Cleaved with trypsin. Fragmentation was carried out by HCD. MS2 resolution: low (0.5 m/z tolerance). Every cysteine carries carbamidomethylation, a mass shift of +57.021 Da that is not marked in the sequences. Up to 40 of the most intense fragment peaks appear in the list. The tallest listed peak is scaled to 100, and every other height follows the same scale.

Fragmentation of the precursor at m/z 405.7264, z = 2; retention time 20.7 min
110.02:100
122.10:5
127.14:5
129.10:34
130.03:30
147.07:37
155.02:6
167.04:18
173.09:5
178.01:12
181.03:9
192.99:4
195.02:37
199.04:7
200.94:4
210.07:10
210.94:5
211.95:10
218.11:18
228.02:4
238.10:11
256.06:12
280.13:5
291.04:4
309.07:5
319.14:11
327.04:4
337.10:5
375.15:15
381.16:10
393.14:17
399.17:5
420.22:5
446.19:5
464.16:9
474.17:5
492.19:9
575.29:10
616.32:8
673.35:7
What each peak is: 129.10 (y1-H2O), 147.07 (y1), 167.04 (a2), 178.01 (b2-NH3), 195.02 (b2), 210.07 (y4^2+), 218.11 (y2), 319.14 (y3), 375.15 (b4-H2O), 393.14 (b4), 474.17 (b5-H2O), 492.19 (b5), 575.29 (b6-H2O), 616.32 (y6), 673.35 (y7)
Call: HGPTVTAK
Match probability: 99%
Alternatives: n/a
Monoisotopic mass: 809.4396 Da; Precursor mass error: -1.6 ppm; Explained intensity: 47%